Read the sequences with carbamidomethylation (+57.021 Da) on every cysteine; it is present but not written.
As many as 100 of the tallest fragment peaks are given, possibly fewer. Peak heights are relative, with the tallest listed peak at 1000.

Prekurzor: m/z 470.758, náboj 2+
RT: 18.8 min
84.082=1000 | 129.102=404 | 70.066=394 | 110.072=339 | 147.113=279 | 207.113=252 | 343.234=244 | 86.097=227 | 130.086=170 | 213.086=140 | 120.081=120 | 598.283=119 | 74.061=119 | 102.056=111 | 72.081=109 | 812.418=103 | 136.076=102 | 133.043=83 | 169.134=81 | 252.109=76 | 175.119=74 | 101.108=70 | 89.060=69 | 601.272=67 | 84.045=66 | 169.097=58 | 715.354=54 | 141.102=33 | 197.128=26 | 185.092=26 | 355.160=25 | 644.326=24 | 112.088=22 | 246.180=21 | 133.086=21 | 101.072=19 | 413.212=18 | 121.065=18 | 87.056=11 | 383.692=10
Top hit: KPAADDPVK - very high
Elemental formula: C41H69N11O14 | Intensity explained: 58% | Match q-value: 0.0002 | Observed mass: 939.501 Da | Residues whose order the peaks leave open: A4-D6
Interpreted peaks: 70.066: imm P, 72.081: imm V, 84.082: imm K-NH3, 101.108: a1, 129.102: y1-H2O, 130.086: y1-NH3, 147.113: y1, 246.180: y2, 343.234: y3, 355.160: internal PAAD, 598.283: b6, 644.326: y6, 715.354: y7, 812.418: y8

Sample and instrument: Sample species: Arabidopsis thaliana. Recorded for this sample: strain: Col-0; material: roots; treatment: naphthyl acetic acid; dose: 5 µM; time: 3 days after treatment (17 days growth); medium: 0.3x Murashige and Skoog, 1% sucrose, liquid; extract: anti-GFP co-immunoprecipitation of crosslinked microsomes. Digestion: trypsin. The experiment used Q Exactive as its mass spectrometer.